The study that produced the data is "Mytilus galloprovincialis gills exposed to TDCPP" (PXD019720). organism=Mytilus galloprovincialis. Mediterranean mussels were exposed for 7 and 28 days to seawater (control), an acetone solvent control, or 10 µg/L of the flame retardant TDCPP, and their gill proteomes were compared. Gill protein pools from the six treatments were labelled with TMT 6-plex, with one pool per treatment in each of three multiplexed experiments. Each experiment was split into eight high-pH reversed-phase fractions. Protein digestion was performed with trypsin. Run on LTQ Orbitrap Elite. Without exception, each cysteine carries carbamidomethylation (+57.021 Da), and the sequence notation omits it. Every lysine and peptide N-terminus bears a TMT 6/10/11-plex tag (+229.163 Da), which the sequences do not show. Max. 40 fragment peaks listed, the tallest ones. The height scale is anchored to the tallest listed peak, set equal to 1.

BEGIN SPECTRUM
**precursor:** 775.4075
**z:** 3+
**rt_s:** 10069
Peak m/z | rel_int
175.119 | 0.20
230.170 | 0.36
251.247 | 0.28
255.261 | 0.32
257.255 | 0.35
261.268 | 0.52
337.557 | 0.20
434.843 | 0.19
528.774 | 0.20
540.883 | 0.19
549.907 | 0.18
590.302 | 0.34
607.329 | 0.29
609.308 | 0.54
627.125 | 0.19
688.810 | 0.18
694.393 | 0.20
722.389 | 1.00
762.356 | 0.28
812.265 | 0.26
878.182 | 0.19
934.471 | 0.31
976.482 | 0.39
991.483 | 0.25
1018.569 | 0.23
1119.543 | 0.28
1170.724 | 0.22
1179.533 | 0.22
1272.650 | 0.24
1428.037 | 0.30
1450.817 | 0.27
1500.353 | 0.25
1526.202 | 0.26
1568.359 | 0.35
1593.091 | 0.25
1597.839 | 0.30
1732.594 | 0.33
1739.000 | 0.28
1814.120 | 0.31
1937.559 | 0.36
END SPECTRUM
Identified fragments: 175.12 y1 | 607.33 y4 | 609.31 b3 | 722.39 b4 | 934.47 b6 | 991.48 b7 | 1119.54 b8 | 590.30 y4-NH3 | 762.36 y6-NH3 | 976.48 y8-NH3 | 694.39 a4 | 230.17 tag ion
Top hit: SYELPDGQVITIGDERFR - probable
Calculated mass: 2323.2011 Da
Error: -0.2 ppm
Bonds covered: 7 of 17
From protein: Actin (MGAL_10B057782, A0A8B6E8X9)
Position in protein: 13-30
Protein's organism: Mytilus galloprovincialis
Order taken from the database: S1-E3, P5-D6, V9-D14, E15-F17